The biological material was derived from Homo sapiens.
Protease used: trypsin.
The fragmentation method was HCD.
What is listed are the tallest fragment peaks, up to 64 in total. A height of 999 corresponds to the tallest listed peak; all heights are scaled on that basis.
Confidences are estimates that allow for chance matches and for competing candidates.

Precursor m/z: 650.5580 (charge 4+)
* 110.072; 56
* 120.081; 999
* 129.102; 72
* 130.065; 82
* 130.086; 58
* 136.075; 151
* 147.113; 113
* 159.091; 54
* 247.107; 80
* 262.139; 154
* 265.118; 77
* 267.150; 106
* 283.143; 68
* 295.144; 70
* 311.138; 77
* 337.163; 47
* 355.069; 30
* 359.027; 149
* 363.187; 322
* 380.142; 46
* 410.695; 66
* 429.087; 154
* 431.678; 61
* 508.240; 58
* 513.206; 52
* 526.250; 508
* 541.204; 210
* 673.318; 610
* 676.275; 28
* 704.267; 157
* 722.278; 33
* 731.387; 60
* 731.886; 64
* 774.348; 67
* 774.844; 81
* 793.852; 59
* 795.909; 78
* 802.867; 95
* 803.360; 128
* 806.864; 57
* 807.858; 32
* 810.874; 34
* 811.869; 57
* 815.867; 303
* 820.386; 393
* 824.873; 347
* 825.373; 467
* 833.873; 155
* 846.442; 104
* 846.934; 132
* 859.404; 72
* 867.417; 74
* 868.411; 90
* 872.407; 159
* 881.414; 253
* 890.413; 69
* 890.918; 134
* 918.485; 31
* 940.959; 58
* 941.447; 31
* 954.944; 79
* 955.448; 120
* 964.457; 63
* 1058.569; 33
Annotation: y1 +K (147.113), y2 +D (262.139), y3 +T (363.187), y4 +Y (526.250), y5 +F (673.318), y5++ (337.163), y6 +F (820.386), y6++ (410.695), y12++ (731.387), y13++ +E (795.909), y14++ +T (846.442), b5 (722.278), b13++ (833.873), b14++ +L (890.413), y1-H2O (129.102), y1-NH3 (130.086), y4-H2O (508.240), y6-NH3 (803.360), b4-H2O (541.204), b5-H2O (704.267), b12-H2O++ (774.348), b12-NH3++ (774.844), b13-H2O++ (824.873), b13-NH3++ (825.373), b14-H2O++ (881.414), b15-H2O++ (954.944), b15-NH3++ (955.448), a2 (265.118), internal-FF-CO (267.150), internal-FY-CO (283.143), internal-FF (295.144), internal-FY (311.138), internal-YTD (380.142), imm. H (110.072), imm. F (120.081), imm. Y (136.075), imm. W (159.091), y12++ isotope (731.886), b14++ isotope (890.918)
Ranked matches:
1) EYEHYWTELRGTTLFFYTDK	very strong, 99%
Chemical formula: C123H167N27O36 | Error: -1.5 ppm | Species: Homo sapiens | Order not fixed by the main ion series: E1-Y5, L9-T13